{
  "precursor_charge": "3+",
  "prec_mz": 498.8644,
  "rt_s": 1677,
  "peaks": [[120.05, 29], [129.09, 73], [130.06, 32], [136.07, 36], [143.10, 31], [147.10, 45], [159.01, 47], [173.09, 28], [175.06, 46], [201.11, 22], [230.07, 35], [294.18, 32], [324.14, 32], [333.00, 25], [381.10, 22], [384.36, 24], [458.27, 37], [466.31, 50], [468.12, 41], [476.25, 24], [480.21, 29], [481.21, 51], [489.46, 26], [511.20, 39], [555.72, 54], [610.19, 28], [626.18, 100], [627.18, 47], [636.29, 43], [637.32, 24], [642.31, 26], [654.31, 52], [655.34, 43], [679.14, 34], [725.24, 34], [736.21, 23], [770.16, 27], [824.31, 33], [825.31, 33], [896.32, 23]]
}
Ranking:
#1 DHAGDNC[+57.0215]VDGC[+57.0215]FK - 0.99
Mods: carbamidomethylation on C7 and carbamidomethylation on C11
Chemical formula: C59H87N19O23S2
Calculated monoisotopic mass: 1493.5664 Da
Error: +3.3 ppm
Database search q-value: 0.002
Protein: WSC domain-containing protein (A0A913XL14)
Residues: 245-257
Organism: Exaiptasia diaphana
Identified fragments: {"147.10": "y1", "294.18": "y2", "511.20": "y4", "626.18": "y5", "725.24": "y6", "324.14": "b3", "381.10": "b4", "610.19": "b6", "770.16": "b7", "129.09": "y1-H2O", "120.05": "imm. F", "627.18": "y5 iso1"}

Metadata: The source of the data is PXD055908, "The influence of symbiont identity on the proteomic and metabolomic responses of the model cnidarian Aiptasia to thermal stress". Derived from Exaiptasia diaphana. Sample details: material: host tissue fraction (symbionts removed). Digested with trypsin. Acquisition: HCD on Orbitrap Fusion Lumos. Expect fragment mass errors of up to 0.5 m/z.